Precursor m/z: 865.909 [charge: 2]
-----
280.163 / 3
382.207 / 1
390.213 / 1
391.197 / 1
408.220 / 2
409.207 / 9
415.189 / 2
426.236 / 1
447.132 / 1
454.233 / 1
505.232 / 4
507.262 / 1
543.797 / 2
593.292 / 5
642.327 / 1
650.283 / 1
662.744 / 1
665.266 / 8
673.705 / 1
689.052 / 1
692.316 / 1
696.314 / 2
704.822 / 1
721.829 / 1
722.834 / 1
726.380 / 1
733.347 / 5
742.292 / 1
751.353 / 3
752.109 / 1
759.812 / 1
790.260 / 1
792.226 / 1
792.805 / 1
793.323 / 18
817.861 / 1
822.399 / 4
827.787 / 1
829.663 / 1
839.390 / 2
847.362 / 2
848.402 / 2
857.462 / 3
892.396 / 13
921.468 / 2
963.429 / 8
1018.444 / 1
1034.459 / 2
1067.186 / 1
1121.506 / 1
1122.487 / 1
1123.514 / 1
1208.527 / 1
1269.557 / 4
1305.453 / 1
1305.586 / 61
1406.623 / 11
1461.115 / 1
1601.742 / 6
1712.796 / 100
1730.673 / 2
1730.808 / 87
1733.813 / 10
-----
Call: QPVTPSSAAVQC(cam)SENR
Match probability: 0.99
Calculated monoisotopic mass: 1729.8053 Da; Intensity explained: 57%; Cleavages seen: 10 of 15; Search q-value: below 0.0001; From protein: Zona pellucida sperm-binding protein 3 (ZP3, Q92017)
Interpreted peaks:
-----
280.163 / 3 none
382.207 / 1 none
390.213 / 1 none
391.197 / 1 none
408.220 / 2 b4-18
409.207 / 9 b4-17
415.189 / 2 none
426.236 / 1 b4
447.132 / 1 none
454.233 / 1 none
505.232 / 4 y4
507.262 / 1 none
543.797 / 2 none
593.292 / 5 b6-17
642.327 / 1 none
650.283 / 1 none
662.744 / 1 none
665.266 / 8 y5
673.705 / 1 none
689.052 / 1 none
692.316 / 1 none
696.314 / 2 none
704.822 / 1 none
721.829 / 1 none
722.834 / 1 none
726.380 / 1 none
733.347 / 5 none
742.292 / 1 none
751.353 / 3 b8-17
752.109 / 1 none
759.812 / 1 none
790.260 / 1 none
792.226 / 1 none
792.805 / 1 none
793.323 / 18 y6
817.861 / 1 none
822.399 / 4 b9-17
827.787 / 1 none
829.663 / 1 none
839.390 / 2 none
847.362 / 2 none
848.402 / 2 none
857.462 / 3 none
892.396 / 13 y7
921.468 / 2 b10-17
963.429 / 8 y8
1018.444 / 1 none
1034.459 / 2 y9
1067.186 / 1 none
1121.506 / 1 y10
1122.487 / 1 none
1123.514 / 1 none
1208.527 / 1 y11
1269.557 / 4 none
1305.453 / 1 none
1305.586 / 61 y12
1406.623 / 11 y13
1461.115 / 1 none
1601.742 / 6 none
1712.796 / 100 none
1730.673 / 2 none
1730.808 / 87 prec
1733.813 / 10 none
-----

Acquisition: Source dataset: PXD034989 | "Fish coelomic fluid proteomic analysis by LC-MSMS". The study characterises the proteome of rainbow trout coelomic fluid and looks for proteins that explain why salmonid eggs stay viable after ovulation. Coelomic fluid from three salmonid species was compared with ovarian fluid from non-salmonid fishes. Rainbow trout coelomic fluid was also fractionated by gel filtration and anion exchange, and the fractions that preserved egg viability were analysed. enzyme=trypsin. Data were collected on timsTOF Pro.